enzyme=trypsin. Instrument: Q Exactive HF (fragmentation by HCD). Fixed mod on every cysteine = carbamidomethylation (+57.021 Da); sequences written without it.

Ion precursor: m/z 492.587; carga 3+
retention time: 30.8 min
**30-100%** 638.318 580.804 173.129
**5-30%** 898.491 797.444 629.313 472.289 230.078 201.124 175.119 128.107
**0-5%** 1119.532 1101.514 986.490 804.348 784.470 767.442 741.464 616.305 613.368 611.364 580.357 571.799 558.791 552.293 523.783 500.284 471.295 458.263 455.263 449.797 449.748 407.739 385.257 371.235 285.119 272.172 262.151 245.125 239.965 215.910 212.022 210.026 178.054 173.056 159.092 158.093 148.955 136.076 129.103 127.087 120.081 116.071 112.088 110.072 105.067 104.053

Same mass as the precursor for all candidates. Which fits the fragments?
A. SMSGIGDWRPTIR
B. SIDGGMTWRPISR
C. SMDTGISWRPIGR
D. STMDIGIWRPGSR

The answer is B. Matches among the b and y ions: 1 for A, 11 for B, 2 for C and 2 for D.

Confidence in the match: secure
Interpreted peaks: 104.053 is Imm-M, 112.088 is Imm-R-NH3, 158.093 is y1-NH3, 159.092 is Imm-W, 173.056 is int DG, 173.129 is a2, 175.119 is y1, 201.124 is b2, 230.078 is int DGG, 245.125 is y2-NH3, 262.151 is y2, 407.739 is y6++, 449.748 is y7-NH3++, 455.263 is y4-NH3, 458.263 is y7++, 472.289 is y4, 523.783 is y8++, 552.293 is y9++, 571.799 is y10-H2O++, 580.804 is y10++, 611.364 is y5-NH3, 629.313 is y11-H2O++, 638.318 is y11++, 797.444 is y6-NH3, 898.491 is y7-NH3, 1101.514 is b10